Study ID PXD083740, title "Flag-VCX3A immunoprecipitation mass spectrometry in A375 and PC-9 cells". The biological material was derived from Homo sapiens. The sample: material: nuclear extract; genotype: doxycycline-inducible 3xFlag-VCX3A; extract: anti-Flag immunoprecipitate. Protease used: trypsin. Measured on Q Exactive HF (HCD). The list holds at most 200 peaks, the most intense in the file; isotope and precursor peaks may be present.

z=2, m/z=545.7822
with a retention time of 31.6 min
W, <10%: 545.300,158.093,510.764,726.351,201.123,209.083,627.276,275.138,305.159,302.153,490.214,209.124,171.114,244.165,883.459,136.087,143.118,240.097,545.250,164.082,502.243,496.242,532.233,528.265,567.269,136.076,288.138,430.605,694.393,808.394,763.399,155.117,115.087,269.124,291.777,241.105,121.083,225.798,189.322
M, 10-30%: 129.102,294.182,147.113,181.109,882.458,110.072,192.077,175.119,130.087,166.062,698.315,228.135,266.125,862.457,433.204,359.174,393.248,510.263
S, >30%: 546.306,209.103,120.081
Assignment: AHGMVAMVFK
Match probability: 99%
PTMs: none
Molecular formula: C49H79N13O11S2
Theoretical neutral mass: 1089.5463 Da
Matched intensity: 53%
Bond coverage: 9 of 9
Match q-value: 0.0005
From protein: Wings apart-like protein homolog (WAPL, Q7Z5K2)
Protein positions: 696-705
Measured neutral mass: 1089.550 Da
Stretches of unproven order: none
What each peak is:
* 147.113 = y1+
* 294.182 = y2+
* 393.248 = y3+
* 694.393 = y6+
* 882.458 = y8+
* 510.263 = y9++
* 209.103 = b2+
* 266.125 = b3+
* 496.242 = b5+
* 567.269 = b6+
* 698.315 = b7+
* 129.102 = y1-H2O+
* 130.087 = y1-NH3+
* 275.138 = b6-H2O++
* 181.109 = a2+
* 143.118 = internal VA-CO
* 171.114 = internal VA
* 288.138 = internal GMV
* 302.153 = internal MVA
* 359.174 = internal GMVA
* 110.072 = immonium H
* 120.081 = immonium F
* 121.083 = immonium F 13C
* 510.764 = y9++ 13C
* 883.459 = y8+ 13C